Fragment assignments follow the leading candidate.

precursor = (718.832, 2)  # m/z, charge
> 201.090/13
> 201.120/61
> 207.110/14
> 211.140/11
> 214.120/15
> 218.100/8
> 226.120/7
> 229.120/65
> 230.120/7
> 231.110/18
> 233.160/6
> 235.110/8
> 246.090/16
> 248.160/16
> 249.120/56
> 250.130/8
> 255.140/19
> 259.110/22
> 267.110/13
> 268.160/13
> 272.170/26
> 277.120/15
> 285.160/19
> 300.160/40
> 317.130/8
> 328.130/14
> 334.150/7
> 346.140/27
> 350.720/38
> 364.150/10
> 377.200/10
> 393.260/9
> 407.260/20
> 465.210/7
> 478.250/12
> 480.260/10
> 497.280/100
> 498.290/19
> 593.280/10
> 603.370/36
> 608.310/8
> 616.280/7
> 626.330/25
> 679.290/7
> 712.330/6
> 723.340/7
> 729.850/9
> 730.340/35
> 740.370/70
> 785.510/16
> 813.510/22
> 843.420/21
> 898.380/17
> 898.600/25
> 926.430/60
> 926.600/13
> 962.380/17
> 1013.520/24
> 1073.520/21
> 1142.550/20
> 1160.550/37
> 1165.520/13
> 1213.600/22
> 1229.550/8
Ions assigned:
y2 +PR	272.17
y4 +PQ	497.28
y5 +E	626.33
y6 +N	740.37
y7 +W	926.43
y8 +F	1073.52
y9 +S	1160.55
b2 +EF	277.12
b3 +S	364.15
y4-NH3	480.26
y5-H2O	608.31
y6-NH3	723.34
y9-H2O	1142.55
b2-H2O	259.11
b3-H2O	346.14
b5-H2O	679.29
a2	249.12
Possible identities:
1. EFSFWNEPQPR, very high
Chemical formula: C67H89N17O19
Intensity explained: 39%
Bonds covered: 7 of 10
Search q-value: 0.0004
Protein's organism: Rattus norvegicus
Measured neutral mass: 1435.649 Da
Specificity: one end was not made by the enzyme

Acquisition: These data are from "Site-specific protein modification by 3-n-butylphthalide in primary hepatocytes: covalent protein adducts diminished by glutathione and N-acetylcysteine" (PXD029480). Derived from Rattus norvegicus. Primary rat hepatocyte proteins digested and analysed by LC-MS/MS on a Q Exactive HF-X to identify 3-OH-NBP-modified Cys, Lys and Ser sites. The protein sample was treated with trypsin for digestion. Spectra from Q Exactive HF-X.